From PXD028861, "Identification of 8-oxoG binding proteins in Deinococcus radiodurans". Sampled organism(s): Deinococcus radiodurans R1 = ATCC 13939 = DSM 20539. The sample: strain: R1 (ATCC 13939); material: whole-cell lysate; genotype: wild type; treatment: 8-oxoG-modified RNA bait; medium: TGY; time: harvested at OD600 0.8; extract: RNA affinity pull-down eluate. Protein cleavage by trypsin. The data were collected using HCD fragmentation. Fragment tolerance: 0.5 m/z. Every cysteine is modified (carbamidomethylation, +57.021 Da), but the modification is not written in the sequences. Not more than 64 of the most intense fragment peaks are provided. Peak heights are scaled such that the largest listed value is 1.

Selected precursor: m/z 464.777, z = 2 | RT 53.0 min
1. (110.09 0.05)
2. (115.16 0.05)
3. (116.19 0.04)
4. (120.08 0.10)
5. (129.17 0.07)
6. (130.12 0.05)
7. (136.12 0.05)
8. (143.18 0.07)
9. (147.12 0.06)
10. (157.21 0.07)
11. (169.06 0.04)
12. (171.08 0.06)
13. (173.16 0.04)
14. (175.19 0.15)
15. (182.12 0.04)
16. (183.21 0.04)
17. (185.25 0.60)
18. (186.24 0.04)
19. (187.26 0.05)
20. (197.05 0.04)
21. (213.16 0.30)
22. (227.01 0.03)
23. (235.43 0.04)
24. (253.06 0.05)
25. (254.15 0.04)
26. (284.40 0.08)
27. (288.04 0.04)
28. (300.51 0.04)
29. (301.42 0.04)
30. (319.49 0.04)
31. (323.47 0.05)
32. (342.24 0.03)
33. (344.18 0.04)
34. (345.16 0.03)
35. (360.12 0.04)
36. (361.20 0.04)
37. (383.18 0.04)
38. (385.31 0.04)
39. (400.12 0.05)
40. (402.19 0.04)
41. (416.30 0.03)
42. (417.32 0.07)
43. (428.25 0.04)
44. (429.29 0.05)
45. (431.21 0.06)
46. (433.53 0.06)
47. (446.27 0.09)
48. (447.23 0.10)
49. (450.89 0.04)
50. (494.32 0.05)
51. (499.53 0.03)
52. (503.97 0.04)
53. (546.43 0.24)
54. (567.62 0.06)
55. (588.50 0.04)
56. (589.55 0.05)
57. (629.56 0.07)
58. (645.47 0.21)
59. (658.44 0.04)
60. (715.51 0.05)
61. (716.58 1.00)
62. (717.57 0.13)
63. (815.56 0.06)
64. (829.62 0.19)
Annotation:
m/z 716.58: y_6
m/z 185.25: a_2
m/z 213.16: b_2
m/z 546.43: y_4
m/z 645.47: y_5
m/z 829.62: y_7
m/z 175.19: y_1
m/z 717.57: y_6 isotope
m/z 284.40: b_3
m/z 157.21: y_1-H2O
m/z 417.32: y_3
m/z 494.32: b_5-H2O
Candidate peptides:
- VLAVELER [0.99]
Elemental formula: C41H73N11O13; Theoretical neutral mass: 927.5389 Da; Matched intensity: 55%; Protein match: DUF4132 domain-containing protein (DR_A0166, Q9RYY7); Residues: 933-940; Measured neutral mass: 927.539 Da; Residues the ladder does not order: L6-E7